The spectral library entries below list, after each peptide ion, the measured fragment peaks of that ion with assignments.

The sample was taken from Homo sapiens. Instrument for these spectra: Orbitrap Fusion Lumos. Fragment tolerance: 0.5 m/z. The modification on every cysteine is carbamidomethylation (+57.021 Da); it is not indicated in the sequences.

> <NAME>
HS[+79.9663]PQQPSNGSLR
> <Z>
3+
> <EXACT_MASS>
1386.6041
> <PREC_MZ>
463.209
Peak m/z   Int.       Annotation
================================
129.20     345
175.11     271        y1
226.17     140
265.37     133
305.05     177        b2
329.35     153        b6-98(2+)
342.01     180
346.40     147
357.04     151
359.96     242
365.58     237
375.46     163
390.52     139
391.89     168
393.85     214
395.07     177
397.11     134
405.47     251
413.96     999
414.82     282
419.09     209
423.02     220
424.09     175
425.02     175
430.14     693
431.01     354
432.28     318        y4
445.25     306
446.25     156
453.63     137
454.46     181
505.45     196
530.25     255        b4
546.30     270        y5
547.33     150
633.37     172        y6
658.28     162        b5
712.43     163
730.39     401        y7
731.40     137        y7 M+1
$$$$
Match probability: 99%

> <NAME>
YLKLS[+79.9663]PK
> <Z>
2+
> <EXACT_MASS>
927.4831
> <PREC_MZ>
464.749
Peak m/z   Int.       Annotation
================================
120.20     140
129.09     685        y1-18
130.09     189
131.08     184
136.07     999
147.08     207        y1
159.11     105
167.06     111
175.09     113
226.23     131        y2-18
244.19     458        y2
245.14     111
249.16     828        a2
250.15     118
277.24     155        b2
311.25     114
313.26     137        y3-98
351.24     105
365.34     125
366.14     125
383.43     128        y6(2+)
391.40     153
406.59     122
415.08     113
416.03     832        p-98(2+)
426.27     311        y4-98
447.27     153
448.51     136
455.53     161
524.30     135        y4
525.23     111
547.97     164
554.35     488        y5-98
555.38     163        y5-98 M+1
587.37     138        b5-98
588.37     109
652.39     407        y5
653.32     159        y5 M+1
667.49     188        y6-98
765.45     176        y6
$$$$
Match probability: 99%